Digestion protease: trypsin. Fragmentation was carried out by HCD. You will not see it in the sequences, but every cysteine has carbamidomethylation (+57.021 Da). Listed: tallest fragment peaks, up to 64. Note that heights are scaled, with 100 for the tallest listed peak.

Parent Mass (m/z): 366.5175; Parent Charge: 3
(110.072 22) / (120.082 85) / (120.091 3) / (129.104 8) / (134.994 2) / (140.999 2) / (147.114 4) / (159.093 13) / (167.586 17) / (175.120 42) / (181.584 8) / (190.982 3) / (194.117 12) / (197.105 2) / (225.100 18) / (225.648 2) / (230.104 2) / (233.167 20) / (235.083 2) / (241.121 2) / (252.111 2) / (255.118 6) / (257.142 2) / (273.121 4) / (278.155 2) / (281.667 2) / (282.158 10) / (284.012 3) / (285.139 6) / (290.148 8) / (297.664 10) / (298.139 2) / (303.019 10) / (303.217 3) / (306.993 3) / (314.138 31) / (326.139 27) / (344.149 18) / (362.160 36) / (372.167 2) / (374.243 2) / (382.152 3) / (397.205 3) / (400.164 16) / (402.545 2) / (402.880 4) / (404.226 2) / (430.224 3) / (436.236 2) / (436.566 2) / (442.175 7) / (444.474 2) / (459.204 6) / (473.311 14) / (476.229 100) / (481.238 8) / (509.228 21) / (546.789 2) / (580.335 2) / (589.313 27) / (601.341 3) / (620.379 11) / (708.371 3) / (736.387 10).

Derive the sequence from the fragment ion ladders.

Precursor m/z = 366.5175, charge = 3+, neutral mass = 1096.531 Da.

y series read C-terminus first; origin at water plus a proton (19.018):
y1 175.120: +156.102 = R
y2 290.148: +115.028 = a mass that would fit D
y3 476.229: +186.081 = W
y4 589.313: +113.084 = L/I
y5 736.387: +147.074 = F
Taking the last y ion from MH+ leaves 361.15 = a stretch that the mass alone does not identify

Series: b; read from: N-terminus; start: a proton (1.007):
b2 225.100: +224.093 = possibly H + S
b3 362.160: +137.060 = H
b4 509.228: +147.068 = F

So far the sequence reads [gap 224.093]HFLW[gap 115.028]R, with masses in place of the unread parts. Leu and Ile weigh the same, so both are written L.

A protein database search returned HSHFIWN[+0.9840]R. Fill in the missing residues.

HS weighs 224.091, for the gap of 224.093.
N[+0.9840] weighs 115.027, for the gap of 115.028.
Its calculated mass is 1096.520 Da, and the precursor gives 1096.531.

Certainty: firm
Labelled peaks: 110.072 (imm. H), 120.082 (imm. F), 159.093 (imm. W), 175.120 (y1), 181.584 (b3^2+), 197.105 (a2), 225.100 (b2), 230.104 (y3-NH3^2+), 255.118 (b4^2+), 257.142 (internal HF-CO), 273.121 (y2-NH3), 285.139 (internal HF), 290.148 (y2), 344.149 (b3-H2O), 362.160 (b3), 372.167 (internal SHF), 459.204 (y3-NH3), 476.229 (y3), 481.238 (a4), 509.228 (b4), 589.313 (y4), 736.387 (y5)